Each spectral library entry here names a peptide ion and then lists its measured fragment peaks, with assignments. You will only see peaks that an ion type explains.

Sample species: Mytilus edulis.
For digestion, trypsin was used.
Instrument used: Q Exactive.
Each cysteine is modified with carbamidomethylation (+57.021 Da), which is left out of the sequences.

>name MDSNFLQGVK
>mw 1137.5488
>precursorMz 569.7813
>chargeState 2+
(1007.510,954) y9
(892.487,829) y8
(805.454,323) y7
(691.412,561) y6
(544.344,792) y5
(464.178,266) int DSNF
(431.261,553) y4
(414.237,436) y4-NH3
(413.249,231) y4-H2O
(349.151,257) int SNF
(303.202,798) y3
(261.158,2419) int FL
(247.074,797) b2
(233.164,4443) int FL-CO
(219.079,707) a2
(202.081,424) int SN
(147.112,1448) y1
(130.086,705) y1-NH3
(129.102,1721) y1-H2O
(120.080,4826) imm F
(104.053,2157) imm M
(101.071,316) imm Q
(88.039,421) imm D
(87.055,337) imm N
(86.097,9999) imm L/I
(84.081,1377) imm K-NH3
(84.045,876) imm Q-NH3
Reliability: 99%

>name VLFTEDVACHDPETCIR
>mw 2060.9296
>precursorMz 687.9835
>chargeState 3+
(1258.525,1970) y10
(1187.489,1592) y9
(1027.456,1927) y8
(925.389,1496) y15^2
(916.380,443) y15-H2O^2
(890.399,2124) y7
(851.858,1452) y14^2
(801.328,832) y13^2
(775.373,9999) y6
(758.352,461) y6-NH3
(736.812,469) y12^2
(679.303,850) y11^2
(678.318,370) y5
(629.766,468) y10^2
(594.244,668) y9^2
(549.280,1114) y4
(514.235,431) y8^2
(493.192,803) int FTED
(484.160,572) int ACHD
(448.232,352) y3
(413.121,559) int CHD
(346.123,976) int TED
(298.095,237) int CH
(253.091,657) int HD
(249.122,576) int FT
(245.076,208) int ED
(231.112,485) int FT-H2O
(221.128,497) int FT-CO
(213.159,1743) b2
(185.164,3073) a2
(175.118,906) y1
Reliability: 99%

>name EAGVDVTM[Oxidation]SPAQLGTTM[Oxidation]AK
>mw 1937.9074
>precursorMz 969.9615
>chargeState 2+
(1518.740,3526) y15-CH4SO
(1368.637,4759) y13
(1305.657,7244) y13-CH4SO 13C
(1304.645,5334) y13-CH4SO
(1268.600,3520) y12 13C
(1267.588,3008) y12
(1203.604,4351) y12-CH4SO
(1120.563,5918) y11
(1033.528,9999) y10
(737.380,4844) y7
(673.381,3167) y7-CH4SO
(654.310,1584) b7-H2O
(624.300,9248) y6
(606.291,1109) y6-H2O
(571.271,1161) b6
(560.301,4538) y6-CH4SO
(472.204,3828) b5
(466.231,3220) y4
(454.190,8554) b5-H2O
(365.184,935) y3
(357.175,1091) b4
(343.159,1748) int AGVD
(339.165,5297) b4-H2O
(329.179,2879) a4
(316.146,881) int DVT
(298.138,979) int DVT-H2O
(297.153,3200) int PAQ
(272.123,7444) int GVD
(258.107,4042) b3
(249.088,998) int TM[Oxidation]
(240.096,791) b3-H2O
(228.133,1093) int AGV
(218.150,652) y2
(215.101,1209) int VD
(201.087,1242) b2
(200.139,640) y2-H2O
(187.106,887) int VD-CO
(183.075,4322) b2-H2O
(173.092,872) a2
(157.096,912) int GV
(147.112,780) y1
Reliability: 99%

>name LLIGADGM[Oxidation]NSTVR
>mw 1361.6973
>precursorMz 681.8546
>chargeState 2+
(1136.531,2612) y11
(1072.531,4047) y11-CH4SO
(1023.449,8178) y10
(1005.429,323) y10-H2O
(966.430,1631) y9
(959.449,9999) y10-CH4SO
(902.432,1650) y9-CH4SO
(895.394,2138) y8
(831.394,2639) y8-CH4SO
(780.360,2458) y7
(716.365,3366) y7-CH4SO
(576.305,1366) y5
(568.767,1147) y11^2
(559.282,284) y5-NH3
(462.260,774) y4
(375.230,210) y3
(355.233,411) int LIGA
(284.195,269) int LIG
(274.185,471) y2
(244.092,244) int GAD
(242.148,1366) int IGA
(227.174,8027) b2
(199.180,8983) a2
(175.118,1876) y1
(171.111,1932) int IG
Reliability: 99%

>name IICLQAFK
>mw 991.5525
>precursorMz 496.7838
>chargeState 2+
(879.472,658) y7
(766.388,2429) y6
(749.365,155) y6-NH3
(606.360,709) y5
(493.277,389) y4
(476.249,353) y4-NH3
(475.266,209) y4-H2O
(473.216,707) int CLQA
(402.179,1000) int CLQ
(387.204,214) b3
(365.217,756) y3
(347.169,188) int QAF
(313.186,258) int LQA
(294.180,441) y2
(274.121,807) int IC
(246.126,726) int IC-CO
(242.149,253) int LQ
(227.175,618) b2
(200.102,167) int QA
(199.180,3257) a2
(147.113,778) y1
(133.042,622) imm C(cam)
(130.086,392) y1-NH3
(129.102,740) y1-H2O
(120.081,1011) imm F
(101.071,362) imm Q
(86.097,9999) imm L/I
(84.081,435) imm K-NH3
(84.045,260) imm Q-NH3
Reliability: 99%